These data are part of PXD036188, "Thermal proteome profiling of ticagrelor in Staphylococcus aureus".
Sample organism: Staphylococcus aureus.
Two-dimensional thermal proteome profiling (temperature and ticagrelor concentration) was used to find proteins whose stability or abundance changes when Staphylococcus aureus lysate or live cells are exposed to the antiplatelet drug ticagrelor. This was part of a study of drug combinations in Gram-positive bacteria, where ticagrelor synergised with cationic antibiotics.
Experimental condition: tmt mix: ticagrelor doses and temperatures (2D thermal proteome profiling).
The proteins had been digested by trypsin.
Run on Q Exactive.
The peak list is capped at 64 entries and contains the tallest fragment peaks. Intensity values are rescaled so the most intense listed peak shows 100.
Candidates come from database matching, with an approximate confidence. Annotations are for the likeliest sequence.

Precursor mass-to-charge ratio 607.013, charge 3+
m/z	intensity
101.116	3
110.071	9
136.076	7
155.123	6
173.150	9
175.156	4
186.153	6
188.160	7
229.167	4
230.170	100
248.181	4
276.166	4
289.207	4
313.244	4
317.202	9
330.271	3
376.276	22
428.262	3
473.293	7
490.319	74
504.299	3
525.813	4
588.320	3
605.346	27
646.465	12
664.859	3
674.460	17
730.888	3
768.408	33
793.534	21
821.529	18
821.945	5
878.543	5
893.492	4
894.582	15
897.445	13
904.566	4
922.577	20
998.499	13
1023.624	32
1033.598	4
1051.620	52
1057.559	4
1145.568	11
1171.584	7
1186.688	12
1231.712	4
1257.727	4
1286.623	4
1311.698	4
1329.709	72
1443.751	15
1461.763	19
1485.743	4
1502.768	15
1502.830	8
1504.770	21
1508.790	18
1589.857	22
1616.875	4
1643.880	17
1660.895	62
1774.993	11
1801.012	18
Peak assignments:
mz,ion
376.276,y1 +K[+229.1629]
490.319,y2 +N
605.346,y3 +D
768.408,y4 +Y
897.445,y5 +E
998.499,y6 +T
1145.568,y7 +F
1502.830,y8 +K[+229.1629]
317.202,b1 +[+229.1629]-S
674.460,b2 +K[+229.1629]
821.529,b3 +F
922.577,b4 +T
1051.620,b5 +E
1329.709,b7 +YD
1443.751,b8 +N
473.293,y2-NH3
588.320,y3-NH3
904.566,b4-H2O
1311.698,b7-H2O
289.207,a1
646.465,a2
793.534,a3
894.582,a4
1023.624,a5
136.076,immonium Y
230.170,intact tag
Best candidate: [+229.1629]-SK[+229.1629]FTEYDNK[+229.1629]
Estimated confidence: 99%
Modified residues: a TMT 6/10/11-plex tag on the N-terminus, a TMT 6/10/11-plex tag on K2 and a TMT 6/10/11-plex tag on K9
Chemical formula: C74[13C]12H134N15[15N]3O24
Cleavages seen: 8 of 8
Observed mass: 1818.017 Da
Order taken from the database: none